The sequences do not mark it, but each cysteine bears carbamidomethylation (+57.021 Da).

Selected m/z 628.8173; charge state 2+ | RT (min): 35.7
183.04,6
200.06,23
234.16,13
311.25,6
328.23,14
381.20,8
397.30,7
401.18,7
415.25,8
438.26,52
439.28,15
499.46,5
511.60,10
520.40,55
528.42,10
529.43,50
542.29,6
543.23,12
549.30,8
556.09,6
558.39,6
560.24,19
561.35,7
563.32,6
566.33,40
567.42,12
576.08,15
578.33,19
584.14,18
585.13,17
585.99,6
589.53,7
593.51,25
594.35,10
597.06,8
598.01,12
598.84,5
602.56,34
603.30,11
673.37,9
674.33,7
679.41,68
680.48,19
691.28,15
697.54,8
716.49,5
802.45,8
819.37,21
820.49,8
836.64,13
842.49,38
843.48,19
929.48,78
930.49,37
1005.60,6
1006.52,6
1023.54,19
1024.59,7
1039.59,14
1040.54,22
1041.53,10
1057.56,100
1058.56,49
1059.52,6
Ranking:
1. AQQSYLQGFSK (0.99)
Chemical formula: C56H85N15O18 | Error: +0.3 ppm | Share of listed intensity explained: 78% | Order not fixed by the main ion series: S10-K11
Assignments: 234.16 (y2); 381.20 (y3); 438.26 (y4); 566.33 (y5); 679.41 (y6); 842.49 (y7); 929.48 (y8); 1057.56 (y9); 529.43 (y9^2+); 593.51 (y10^2+); 200.06 (b2); 328.23 (b3); 415.25 (b4); 578.33 (b5); 691.28 (b6); 819.37 (b7); 1023.54 (b9); 549.30 (y5-NH3); 1039.59 (y9-H2O); 1040.54 (y9-NH3); 520.40 (y9-H2O^2+); 183.04 (b2-NH3); 311.25 (b3-NH3); 397.30 (b4-H2O); 560.24 (b5-H2O); 673.37 (b6-H2O); 802.45 (b7-NH3); 1005.60 (b9-H2O); 1006.52 (b9-NH3); 439.28 (y4 iso1); 567.42 (y5 iso1); 680.48 (y6 iso1); 820.49 (b7 iso1); 843.48 (y7 iso1); 930.49 (y8 iso1); 1024.59 (b9 iso1); 1041.53 (y9-NH3 iso1); 1058.56 (y9 iso1)

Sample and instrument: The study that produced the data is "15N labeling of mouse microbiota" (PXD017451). Protease for the digest: trypsin. Peptides were fragmented with CID and the spectra were recorded on LTQ Orbitrap Elite. Fragment masses are of low resolution, good to about 0.5 m/z.